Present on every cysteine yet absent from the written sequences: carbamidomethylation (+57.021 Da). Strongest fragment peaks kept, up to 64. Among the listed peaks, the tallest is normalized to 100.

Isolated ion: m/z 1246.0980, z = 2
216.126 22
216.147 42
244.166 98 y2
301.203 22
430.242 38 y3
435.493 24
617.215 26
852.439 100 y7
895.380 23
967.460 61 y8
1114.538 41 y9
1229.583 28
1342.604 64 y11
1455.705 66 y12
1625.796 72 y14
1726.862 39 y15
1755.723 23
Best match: TTYGDNLTGLLNNFN[+0.9840]GFFAWPK [0.90]
Elemental formula: C117H163N27O34
Theoretical neutral mass: 2490.1856 Da
Intensity explained: 74%
Protein: Outer membrane protein (PBR_0332, D8DXY3)
Protein positions: 401-422
Taxon: Segatella baroniae
Precursor neutral mass: 2490.181 Da

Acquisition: Sample species: Segatella baroniae B14. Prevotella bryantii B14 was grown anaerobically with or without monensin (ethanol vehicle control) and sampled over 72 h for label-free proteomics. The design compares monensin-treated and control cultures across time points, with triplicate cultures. Conditions of this sample: strain: B14; material: cells; medium: M2-B. The proteins were cleaved with trypsin. Acquisition details: instrument Q Exactive HF, fragmentation HCD.